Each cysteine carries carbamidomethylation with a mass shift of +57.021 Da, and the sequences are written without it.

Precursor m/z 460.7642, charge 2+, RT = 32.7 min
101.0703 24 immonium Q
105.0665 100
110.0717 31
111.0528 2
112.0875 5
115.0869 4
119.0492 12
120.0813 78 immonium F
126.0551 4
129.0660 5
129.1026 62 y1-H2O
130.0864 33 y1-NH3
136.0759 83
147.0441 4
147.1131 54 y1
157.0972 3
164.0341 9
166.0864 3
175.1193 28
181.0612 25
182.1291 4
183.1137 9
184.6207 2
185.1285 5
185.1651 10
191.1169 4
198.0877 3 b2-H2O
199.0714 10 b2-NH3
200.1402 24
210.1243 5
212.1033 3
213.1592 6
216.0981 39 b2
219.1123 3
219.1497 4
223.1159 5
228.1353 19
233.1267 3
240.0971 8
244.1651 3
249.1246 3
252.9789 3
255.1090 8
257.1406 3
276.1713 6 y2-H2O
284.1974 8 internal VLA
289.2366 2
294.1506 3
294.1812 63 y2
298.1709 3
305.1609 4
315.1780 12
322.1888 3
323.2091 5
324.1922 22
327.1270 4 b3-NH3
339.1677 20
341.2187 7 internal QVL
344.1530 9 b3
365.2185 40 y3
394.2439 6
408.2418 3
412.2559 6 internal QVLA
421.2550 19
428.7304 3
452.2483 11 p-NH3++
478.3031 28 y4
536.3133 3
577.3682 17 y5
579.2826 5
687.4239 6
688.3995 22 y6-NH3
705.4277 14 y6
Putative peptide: SQQVLAFK - 0.99
Modifications: none
Bonds covered: 6 of 7
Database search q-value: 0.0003
Neutral mass: 919.514 Da

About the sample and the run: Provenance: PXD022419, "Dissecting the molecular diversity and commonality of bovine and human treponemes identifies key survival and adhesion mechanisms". The proteins were cleaved with trypsin. The mass spectrometer was Q Exactive.